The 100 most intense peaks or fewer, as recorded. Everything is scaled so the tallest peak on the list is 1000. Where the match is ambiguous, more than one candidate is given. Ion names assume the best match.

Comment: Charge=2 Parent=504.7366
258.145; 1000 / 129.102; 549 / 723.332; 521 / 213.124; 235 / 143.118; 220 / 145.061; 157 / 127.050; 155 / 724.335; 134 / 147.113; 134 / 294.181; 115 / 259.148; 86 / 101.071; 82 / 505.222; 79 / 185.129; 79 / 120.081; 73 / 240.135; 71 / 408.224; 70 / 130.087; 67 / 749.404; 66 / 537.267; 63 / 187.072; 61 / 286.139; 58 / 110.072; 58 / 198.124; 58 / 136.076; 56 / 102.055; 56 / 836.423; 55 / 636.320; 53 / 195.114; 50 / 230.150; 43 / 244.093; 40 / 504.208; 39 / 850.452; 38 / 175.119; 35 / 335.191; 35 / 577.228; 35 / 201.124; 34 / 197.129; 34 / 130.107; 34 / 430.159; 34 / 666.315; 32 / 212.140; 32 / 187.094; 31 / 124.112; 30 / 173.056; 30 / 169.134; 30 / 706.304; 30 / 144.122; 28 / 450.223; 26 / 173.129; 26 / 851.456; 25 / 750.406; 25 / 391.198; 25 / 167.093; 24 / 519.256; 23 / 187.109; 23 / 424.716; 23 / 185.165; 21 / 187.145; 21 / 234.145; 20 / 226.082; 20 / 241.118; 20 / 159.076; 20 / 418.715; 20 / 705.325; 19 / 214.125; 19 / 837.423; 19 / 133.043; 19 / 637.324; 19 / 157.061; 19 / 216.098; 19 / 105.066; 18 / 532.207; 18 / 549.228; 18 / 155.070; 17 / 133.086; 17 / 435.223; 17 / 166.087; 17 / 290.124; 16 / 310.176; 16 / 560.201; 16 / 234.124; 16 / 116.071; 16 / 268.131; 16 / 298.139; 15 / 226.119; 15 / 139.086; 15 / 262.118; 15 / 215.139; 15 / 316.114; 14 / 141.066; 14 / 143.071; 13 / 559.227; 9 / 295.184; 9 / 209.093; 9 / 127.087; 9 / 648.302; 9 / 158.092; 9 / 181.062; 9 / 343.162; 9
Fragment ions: 147.11 [y1], 294.18 [y2], 408.22 [y3], 537.27 [y4], 666.32 [y5], 723.33 [y6], 836.42 [y7], 418.72 [y7++], 173.06 [b1], 286.14 [b2], 343.16 [b3], 129.10 [y1-H2O], 130.09 [y1-NH3], 391.20 [y3-NH3], 519.26 [y4-H2O], 648.30 [y5-H2O], 705.33 [y6-H2O], 706.30 [y6-NH3], 268.13 [b2-H2O], 145.06 [a1], 258.15 [a2], 159.08 [int. GE-CO], 187.07 [int. GE], 216.10 [int. EN-CO], 226.08 [int. EN-H2O], 234.12 [int. NF-CO], 244.09 [int. EN], 262.12 [int. NF], 316.11 [int. GEE], 430.16 [int. GEEN], 102.06 [immonium E], 120.08 [immonium F], 130.11 [y1-H2O isotope], 259.15 [a2 isotope], 295.18 [y2 isotope], 724.34 [y6 isotope], 837.42 [y7 isotope]
Proposed peptide: [+57.0215]-DLGEENFK
Reliability: 80%
Other contenders: D[+57.0215]LGEENFK (5%)
Neutral mass: 1007.459 Da

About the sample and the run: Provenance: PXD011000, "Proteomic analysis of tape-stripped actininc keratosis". The biological source of the sample is Homo sapiens. The protease here was trypsin. Spectra were recorded on Q Exactive using HCD fragmentation.